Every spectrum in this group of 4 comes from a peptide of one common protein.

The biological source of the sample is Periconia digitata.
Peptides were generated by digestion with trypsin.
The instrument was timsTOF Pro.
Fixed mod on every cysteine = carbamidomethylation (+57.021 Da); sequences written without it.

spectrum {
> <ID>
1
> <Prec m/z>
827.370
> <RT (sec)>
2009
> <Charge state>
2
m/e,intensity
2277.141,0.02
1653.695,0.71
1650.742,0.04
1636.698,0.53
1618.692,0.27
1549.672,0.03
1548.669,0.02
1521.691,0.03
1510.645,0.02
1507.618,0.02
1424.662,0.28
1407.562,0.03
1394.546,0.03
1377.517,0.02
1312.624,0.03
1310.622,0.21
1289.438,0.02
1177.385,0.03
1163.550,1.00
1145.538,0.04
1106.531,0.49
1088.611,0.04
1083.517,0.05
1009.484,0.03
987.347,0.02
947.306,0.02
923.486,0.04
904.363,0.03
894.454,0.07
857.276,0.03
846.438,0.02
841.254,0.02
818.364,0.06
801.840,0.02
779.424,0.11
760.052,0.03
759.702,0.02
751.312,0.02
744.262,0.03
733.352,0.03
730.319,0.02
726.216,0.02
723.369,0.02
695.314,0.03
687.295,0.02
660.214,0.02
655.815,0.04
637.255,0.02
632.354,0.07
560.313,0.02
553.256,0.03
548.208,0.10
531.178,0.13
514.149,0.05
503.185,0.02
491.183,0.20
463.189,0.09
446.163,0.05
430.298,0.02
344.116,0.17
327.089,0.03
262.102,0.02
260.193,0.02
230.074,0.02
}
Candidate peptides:
1. DNNFGPDDFSDAVIK, probability 0.99
Peak labels:
mz,ion
230.074,b2
260.193,y2
327.089,b3-NH3
344.116,b3
430.298,y4
463.189,a4
491.183,b4
531.178,b5-NH3
548.208,b5
632.354,y6
655.815,y12^2
779.424,y7
818.364,prec-H2O^2
894.454,y8
1009.484,y9
1106.531,y10
1145.538,y11-H2O
1163.550,y11
1310.622,y12
1377.517,b13-NH3
1394.546,b13
1424.662,y13
1507.618,b14
1521.691,y14-NH3

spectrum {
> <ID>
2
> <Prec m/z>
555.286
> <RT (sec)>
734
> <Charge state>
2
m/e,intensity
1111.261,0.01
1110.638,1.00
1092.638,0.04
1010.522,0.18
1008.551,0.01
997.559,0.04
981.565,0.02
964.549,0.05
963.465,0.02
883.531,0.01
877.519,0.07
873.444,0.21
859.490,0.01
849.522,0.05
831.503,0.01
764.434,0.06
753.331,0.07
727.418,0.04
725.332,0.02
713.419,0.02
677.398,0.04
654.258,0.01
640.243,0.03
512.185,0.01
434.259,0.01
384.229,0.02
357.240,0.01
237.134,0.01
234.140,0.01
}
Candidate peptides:
1. VHCDQLPLK, probability 0.99
Peak labels:
mz,ion
237.134,b2
512.185,b4
640.243,b5
713.419,y6
725.332,a6
753.331,b6
873.444,y7
963.465,b8
1010.522,y8
Likely also present: INRPPVSLSK (2+), giving y4 434.259, b7 764.434, b8 877.519, y8 883.531, b9 964.549

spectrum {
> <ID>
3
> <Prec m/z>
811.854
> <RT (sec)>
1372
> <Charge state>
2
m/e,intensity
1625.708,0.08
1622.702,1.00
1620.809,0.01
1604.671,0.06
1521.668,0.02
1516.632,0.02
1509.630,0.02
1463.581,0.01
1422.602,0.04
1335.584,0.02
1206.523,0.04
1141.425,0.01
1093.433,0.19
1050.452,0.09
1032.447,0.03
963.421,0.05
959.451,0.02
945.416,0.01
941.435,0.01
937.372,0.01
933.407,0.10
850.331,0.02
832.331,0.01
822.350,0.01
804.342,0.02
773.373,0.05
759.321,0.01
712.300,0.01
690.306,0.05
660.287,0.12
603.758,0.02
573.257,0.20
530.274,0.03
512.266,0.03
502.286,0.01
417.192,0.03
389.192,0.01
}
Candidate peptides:
1. LSSEICCLSPGEDR, probability 0.99
Peak labels:
mz,ion
417.192,b4
502.286,a5
512.266,b5-H2O
530.274,b5
573.257,y5
603.758,y10^2
660.287,y6
690.306,b6
773.373,y7
832.331,b7-H2O
850.331,b7
933.407,y8
945.416,b8-H2O
963.421,b8
1032.447,b9-H2O
1050.452,b9
1093.433,y9
1206.523,y10
1335.584,y11
1422.602,y12
1509.630,y13
1622.702,prec

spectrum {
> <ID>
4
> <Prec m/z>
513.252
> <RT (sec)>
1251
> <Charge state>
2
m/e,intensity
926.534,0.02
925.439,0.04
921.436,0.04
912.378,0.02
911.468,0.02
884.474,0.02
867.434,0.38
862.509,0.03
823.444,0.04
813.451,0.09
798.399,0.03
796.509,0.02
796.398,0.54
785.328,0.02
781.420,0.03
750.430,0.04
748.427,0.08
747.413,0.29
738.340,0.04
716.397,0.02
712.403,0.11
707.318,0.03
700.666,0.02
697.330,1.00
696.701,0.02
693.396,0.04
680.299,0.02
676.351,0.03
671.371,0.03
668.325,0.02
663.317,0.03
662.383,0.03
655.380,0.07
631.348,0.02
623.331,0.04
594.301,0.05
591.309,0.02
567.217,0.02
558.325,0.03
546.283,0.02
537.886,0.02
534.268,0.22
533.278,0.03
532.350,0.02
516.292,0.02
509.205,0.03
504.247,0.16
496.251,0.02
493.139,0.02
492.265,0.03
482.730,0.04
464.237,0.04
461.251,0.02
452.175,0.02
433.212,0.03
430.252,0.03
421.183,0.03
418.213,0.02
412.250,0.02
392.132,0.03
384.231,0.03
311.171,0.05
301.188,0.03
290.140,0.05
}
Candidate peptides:
1. GTAVYLMDR, probability 0.99
Peak labels:
mz,ion
311.171,b4-H2O
421.183,y3
504.247,prec-H2O^2
534.268,y4
680.299,y5-NH3
697.330,y5
796.398,y6
867.434,y7

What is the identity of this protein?
RNB domain-containing protein (PDIGIT_LOCUS819, A0A9W4U3Q2).

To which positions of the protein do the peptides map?
DNNFGPDDFSDAVIK (726-740), GTAVYLMDR (820-828), LSSEICCLSPGEDR (837-850), VHCDQLPLK (1173-1181).

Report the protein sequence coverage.
47/1376 residues (3%).